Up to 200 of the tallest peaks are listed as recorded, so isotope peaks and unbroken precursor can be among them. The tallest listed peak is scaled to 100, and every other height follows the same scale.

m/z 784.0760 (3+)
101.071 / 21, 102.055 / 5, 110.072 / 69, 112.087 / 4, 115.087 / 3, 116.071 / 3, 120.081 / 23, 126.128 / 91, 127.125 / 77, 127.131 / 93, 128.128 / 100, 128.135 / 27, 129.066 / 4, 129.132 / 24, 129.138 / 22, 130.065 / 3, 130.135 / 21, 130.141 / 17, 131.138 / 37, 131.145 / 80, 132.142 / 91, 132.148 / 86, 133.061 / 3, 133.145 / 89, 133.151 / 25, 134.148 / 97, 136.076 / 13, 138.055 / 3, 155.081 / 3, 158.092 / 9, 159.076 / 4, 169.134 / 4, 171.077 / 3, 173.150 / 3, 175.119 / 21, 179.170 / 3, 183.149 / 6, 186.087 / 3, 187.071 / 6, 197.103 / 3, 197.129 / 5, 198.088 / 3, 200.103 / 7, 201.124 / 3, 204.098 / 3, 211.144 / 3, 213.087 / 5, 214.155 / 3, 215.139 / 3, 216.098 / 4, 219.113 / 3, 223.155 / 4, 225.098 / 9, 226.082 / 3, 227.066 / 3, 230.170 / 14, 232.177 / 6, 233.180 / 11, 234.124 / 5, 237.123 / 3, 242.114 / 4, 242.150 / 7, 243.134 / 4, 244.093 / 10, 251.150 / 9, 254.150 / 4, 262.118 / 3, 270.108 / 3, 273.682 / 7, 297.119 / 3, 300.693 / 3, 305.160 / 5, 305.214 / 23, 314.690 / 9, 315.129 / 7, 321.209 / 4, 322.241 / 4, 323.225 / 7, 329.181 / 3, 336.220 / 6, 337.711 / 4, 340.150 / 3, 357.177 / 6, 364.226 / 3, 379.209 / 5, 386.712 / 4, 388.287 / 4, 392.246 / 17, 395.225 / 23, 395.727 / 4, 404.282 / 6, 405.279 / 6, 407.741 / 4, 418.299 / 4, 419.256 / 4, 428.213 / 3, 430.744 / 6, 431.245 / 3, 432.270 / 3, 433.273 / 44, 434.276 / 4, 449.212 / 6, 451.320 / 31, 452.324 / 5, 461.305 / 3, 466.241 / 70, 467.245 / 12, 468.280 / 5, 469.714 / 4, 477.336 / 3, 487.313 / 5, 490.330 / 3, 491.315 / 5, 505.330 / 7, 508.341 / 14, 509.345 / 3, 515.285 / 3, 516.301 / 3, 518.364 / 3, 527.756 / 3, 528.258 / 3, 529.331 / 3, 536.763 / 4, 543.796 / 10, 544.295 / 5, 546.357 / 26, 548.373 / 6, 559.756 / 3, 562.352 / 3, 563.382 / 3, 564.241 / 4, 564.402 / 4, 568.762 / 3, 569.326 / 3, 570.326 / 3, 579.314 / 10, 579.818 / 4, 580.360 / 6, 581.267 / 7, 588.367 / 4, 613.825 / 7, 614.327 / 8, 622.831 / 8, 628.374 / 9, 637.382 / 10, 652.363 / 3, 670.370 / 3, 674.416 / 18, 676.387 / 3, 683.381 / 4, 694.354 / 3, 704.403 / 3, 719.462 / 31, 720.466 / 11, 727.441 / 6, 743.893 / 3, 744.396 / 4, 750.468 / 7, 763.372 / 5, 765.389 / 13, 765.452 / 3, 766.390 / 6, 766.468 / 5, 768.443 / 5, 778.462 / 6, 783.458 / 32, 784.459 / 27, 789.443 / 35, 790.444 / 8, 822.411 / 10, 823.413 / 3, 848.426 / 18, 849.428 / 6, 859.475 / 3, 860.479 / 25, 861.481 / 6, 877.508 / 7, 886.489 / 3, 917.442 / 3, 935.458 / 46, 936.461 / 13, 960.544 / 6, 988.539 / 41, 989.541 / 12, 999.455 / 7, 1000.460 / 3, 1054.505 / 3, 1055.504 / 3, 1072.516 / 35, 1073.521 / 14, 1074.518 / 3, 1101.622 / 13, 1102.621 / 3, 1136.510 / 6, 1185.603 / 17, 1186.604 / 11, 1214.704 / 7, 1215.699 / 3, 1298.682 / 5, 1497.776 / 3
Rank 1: (tmtpro)-QLQDAQILHSM(ox)AIDSGFR
Certainty: 99%
Elemental formula: C95[13C]7H165N27[15N]2O32S | Error: -0.4 ppm | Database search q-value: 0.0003 | Protein match: tRNA wybutosine-synthesizing protein 3 homolog (TYW3, Q6IPR3) | Residues: 111-128 | Taxon: Homo sapiens | Precursor neutral mass: 2349.206 Da | Order taken from the database: S10-M11, G16-F17
Interpreted peaks: 128.128 = reporter, 134.148 = reporter, 127.131 = reporter, 126.128 = reporter, 132.142 = reporter, 133.145 = reporter, 132.148 = reporter, 131.145 = reporter, 127.125 = reporter, 466.241 = y4, 110.072 = immonium H, 935.458 = y9-CH4SO, 433.273 = b1, 988.539 = b6, 131.138 = reporter, 1072.516 = y10-CH4SO, 789.443 = b4, 128.135 = reporter, 546.357 = b2, 860.479 = b5, 133.151 = reporter, 129.132 = reporter, 305.214 = tag ion, 120.081 = immonium F, 129.138 = reporter, 130.135 = reporter, 101.071 = immonium Q, 175.119 = y1, 848.426 = y8-CH4SO, 674.416 = b3, 1185.603 = y11-CH4SO, 130.141 = reporter, 1073.521 = y10-CH4SO M+1, 765.389 = y7, 936.461 = y9-CH4SO M+1, 1101.622 = b7, 467.245 = y4 M+1, 989.541 = b6 M+1, 1186.604 = y11-CH4SO M+1, 158.092 = y1-NH3, 790.444 = b4 M+1, 315.129 = int(QDA), 999.455 = y9, 581.267 = y5, 1214.704 = b8, 861.481 = b5 M+1, 960.544 = a6, 357.177 = int(LQD), 449.212 = y4-NH3, 1136.510 = y10, 405.279 = a1, 766.390 = y7 M+1, 849.428 = y8-CH4SO M+1, 305.160 = y2-NH3, 1298.682 = y12-CH4SO, 379.209 = y3, 536.763 = y10-CH4SO++, 434.276 = b1 M+1, 564.241 = y5-NH3, 112.087 = immonium R-NH3, 694.354 = y6, 1102.621 = b7 M+1, 559.756 = y10-H2O++, 529.331 = b2-NH3, 1497.776 = y14-CH4SO, 1215.699 = b8 M+1, 568.762 = y10++, 1000.460 = y9 M+1, 1074.518 = y10-CH4SO M+2, 676.387 = b9++, 428.213 = int(LQDA), 518.364 = a2

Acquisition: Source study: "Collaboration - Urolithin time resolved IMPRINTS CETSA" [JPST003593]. The specimen is from Homo sapiens. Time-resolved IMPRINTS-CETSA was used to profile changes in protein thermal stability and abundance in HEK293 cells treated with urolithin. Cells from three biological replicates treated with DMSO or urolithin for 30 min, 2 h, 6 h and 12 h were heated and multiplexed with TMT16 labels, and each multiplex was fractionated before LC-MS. Sample conditions: strain: HEK293; material: cells; fraction: 8. Protein digestion was performed with trypsin. Instrument and fragmentation method: Q Exactive, HCD.